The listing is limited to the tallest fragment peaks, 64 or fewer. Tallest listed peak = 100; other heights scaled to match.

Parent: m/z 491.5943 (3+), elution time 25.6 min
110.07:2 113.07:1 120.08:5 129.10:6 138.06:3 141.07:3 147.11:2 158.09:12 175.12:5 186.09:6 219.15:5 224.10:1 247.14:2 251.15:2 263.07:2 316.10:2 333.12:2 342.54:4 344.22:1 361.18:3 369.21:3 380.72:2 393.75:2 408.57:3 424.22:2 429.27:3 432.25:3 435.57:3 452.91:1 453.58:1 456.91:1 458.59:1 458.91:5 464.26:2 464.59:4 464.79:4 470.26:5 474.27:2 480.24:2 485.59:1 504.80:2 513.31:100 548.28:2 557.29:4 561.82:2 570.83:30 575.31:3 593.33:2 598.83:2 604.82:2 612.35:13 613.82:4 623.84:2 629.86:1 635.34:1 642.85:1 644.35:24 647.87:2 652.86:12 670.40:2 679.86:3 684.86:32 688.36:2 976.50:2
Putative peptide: NAM[+15.9949]DPAAVGSRVLR (prob. 0.99)
Elemental formula: C60H105N21O20S | Share of listed intensity explained: 61% | Bond coverage: 9 of 13
Peak annotations:
175.12: y1
344.22: y6^2
393.75: y7^2
429.27: y8^2
464.79: y9^2
513.31: y10^2
570.83: y11^2
644.35: y12^2
679.86: y13^2
453.58: y13^3
186.09: b2
333.12: b3
670.40: y6-17
504.80: y10-17^2
561.82: y11-18^2
612.35: y12-64^2
635.34: y12-18^2
647.87: y13-64^2
316.10: b3-17
158.09: a2
470.26: precursor-64^3
485.59: precursor-18^3
263.07: int(M[+15.9949]D)

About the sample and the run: Sample details: run type: standard; material: synthetic tryptic peptide pool. The fragmentation method was HCD, and the measurements were made on Orbitrap Fusion ETD. Source: synthetic peptides.